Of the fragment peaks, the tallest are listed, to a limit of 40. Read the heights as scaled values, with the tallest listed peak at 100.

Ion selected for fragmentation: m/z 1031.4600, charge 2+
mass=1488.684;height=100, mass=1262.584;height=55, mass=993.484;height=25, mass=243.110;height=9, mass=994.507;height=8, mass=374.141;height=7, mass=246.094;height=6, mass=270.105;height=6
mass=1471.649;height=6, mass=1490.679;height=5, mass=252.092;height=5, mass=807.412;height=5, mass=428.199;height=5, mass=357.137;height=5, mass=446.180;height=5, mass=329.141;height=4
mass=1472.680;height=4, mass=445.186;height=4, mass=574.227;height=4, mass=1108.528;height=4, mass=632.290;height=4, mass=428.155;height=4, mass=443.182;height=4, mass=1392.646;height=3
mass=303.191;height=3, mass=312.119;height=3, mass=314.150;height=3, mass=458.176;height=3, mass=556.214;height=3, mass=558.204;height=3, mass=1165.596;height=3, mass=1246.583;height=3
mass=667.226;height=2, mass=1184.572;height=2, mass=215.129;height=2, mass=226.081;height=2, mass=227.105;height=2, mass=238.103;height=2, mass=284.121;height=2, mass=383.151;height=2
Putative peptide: MNQAEPEPGDWNNYLQR
Estimated confidence: 90%
Theoretical neutral mass: 2060.9010 Da | Cleavages seen: 7 of 16 | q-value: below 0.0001 | Residues the ladder does not order: M1-N2, Q3-A4, P6-E7, P8-G9, N12-R17
Fragment matches:
y12	1488.684
y10	1262.584
y7	993.484
internal-NQ	243.110
b2	246.094
y12-NH3	1471.649
y6	807.412
b4	445.186
b5	574.227
y8	1108.528
b4-NH3	428.155
b5-H2O	556.214
internal-EP	227.105

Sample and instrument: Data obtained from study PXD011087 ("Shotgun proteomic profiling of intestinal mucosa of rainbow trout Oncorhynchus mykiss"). The sample under study is from Oncorhynchus mykiss. Digestion was done with trypsin. Which instrument? TripleTOF 5600.